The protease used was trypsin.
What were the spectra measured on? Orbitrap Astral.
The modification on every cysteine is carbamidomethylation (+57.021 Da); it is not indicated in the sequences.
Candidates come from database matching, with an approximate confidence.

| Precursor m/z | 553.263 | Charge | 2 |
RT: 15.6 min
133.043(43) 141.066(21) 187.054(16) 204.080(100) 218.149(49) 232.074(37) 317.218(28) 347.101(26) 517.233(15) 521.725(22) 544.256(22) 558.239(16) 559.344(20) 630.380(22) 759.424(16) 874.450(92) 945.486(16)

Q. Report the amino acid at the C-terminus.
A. Lysine (K).

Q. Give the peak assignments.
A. y2 = 218.149, y3 = 317.218, y5 = 559.344, y6 = 630.380, y7 = 759.424, y8 = 874.450, y9 = 945.486, b2 = 232.074, b3 = 347.101, a1 = 133.043, a2 = 204.080, precursor-H2O^2 = 544.256

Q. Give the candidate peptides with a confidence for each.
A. CADEAELVAK [near certain]

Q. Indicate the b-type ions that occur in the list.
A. b2 and b3.